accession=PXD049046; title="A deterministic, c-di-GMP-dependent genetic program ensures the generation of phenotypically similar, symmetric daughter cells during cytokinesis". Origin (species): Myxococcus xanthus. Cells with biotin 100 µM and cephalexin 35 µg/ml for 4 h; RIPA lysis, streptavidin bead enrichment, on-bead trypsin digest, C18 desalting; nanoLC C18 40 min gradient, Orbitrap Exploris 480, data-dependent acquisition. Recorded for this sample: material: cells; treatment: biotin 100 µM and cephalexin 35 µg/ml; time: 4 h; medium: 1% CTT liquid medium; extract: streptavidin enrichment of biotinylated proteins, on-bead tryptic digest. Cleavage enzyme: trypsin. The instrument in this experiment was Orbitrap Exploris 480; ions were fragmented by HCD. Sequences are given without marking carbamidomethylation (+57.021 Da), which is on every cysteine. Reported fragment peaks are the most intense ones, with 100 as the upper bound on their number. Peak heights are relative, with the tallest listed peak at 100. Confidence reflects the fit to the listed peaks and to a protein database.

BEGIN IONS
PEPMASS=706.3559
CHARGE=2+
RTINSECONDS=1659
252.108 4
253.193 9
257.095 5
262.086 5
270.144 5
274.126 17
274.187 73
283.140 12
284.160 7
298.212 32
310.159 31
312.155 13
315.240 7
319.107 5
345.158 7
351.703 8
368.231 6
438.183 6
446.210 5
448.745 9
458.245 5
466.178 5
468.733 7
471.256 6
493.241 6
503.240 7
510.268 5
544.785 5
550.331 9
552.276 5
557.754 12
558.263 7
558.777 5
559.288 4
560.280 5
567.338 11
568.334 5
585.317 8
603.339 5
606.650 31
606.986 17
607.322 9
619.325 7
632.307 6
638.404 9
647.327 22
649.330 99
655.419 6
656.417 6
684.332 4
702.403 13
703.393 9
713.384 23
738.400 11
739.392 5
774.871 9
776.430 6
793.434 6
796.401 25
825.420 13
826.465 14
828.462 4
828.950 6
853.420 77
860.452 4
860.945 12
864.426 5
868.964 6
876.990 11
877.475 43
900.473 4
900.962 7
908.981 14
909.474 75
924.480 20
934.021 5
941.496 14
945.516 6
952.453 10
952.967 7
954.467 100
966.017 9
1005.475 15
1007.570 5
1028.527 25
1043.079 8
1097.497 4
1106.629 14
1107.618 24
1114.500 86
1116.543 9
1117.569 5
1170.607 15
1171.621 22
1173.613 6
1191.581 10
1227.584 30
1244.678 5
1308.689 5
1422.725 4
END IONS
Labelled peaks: 274.19 is y2 | 298.21 is b3 | 319.11 is int. CTG | 458.25 is b4 | 466.18 is int. CTGF | 468.73 is y8-H2O²⁺ | 552.28 is y4 | 557.75 is y9²⁺ | 559.29 is b5 | 632.31 is y5-NH3 | 649.33 is y5 | 796.40 is y6 | 853.42 is y7 | 954.47 is y8 | 1114.50 is y9 | 1227.58 is y10
Candidate: ALLCTGFPYDVR
Assignment confidence: high, 99%
Monoisotopic mass: 1410.6966 Da
Precursor error: +0.5 ppm
Intensity explained: 39%
Backbone bonds with an ion: 8 of 11
Measured neutral mass: 1410.697 Da
Order not fixed by the main ion series: A1-L2, Y9-D10, V11-R12